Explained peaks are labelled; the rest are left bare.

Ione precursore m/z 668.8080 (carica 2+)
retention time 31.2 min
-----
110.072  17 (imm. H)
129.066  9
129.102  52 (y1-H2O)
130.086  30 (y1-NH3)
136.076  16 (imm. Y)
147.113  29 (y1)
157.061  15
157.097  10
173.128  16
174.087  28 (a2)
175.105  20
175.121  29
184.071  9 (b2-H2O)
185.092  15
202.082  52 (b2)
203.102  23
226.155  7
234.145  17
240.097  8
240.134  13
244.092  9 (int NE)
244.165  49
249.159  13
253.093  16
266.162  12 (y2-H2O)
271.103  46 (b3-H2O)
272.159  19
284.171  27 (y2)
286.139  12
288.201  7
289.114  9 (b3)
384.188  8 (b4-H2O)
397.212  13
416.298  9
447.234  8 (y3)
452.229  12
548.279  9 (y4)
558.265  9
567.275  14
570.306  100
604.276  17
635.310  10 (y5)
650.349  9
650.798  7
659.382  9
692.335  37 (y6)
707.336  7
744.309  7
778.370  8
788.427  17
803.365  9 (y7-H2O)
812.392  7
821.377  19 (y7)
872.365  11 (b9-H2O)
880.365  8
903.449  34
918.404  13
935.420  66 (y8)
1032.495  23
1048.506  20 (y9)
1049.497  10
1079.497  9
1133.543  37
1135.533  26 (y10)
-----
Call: NSSINEGSTYHK - 99%
Theoretical neutral mass: 1335.6055 Da; Precursor mass error: -3.0 ppm; From protein: Protein phosphatase 1 regulatory subunit (PPP1R12A, I0FRY0); Taxon: Macaca mulatta
Probably co-isolated: TTTEDENEKLR [z=2] - y1 175.121, b2 203.102, y2 288.201, y3 416.298, y5 659.382, y6 788.427, y7 903.449, y8 1032.495, y9 1133.543

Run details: The study covers Macaca mulatta and Rattus norvegicus. Sample details: material: dorsolateral prefrontal cortex; time: 25.3 years of age; age group: aged; extract: heat-stable fraction, total lysate (unenriched). The protease used was trypsin. The instrument in this experiment was Q Exactive.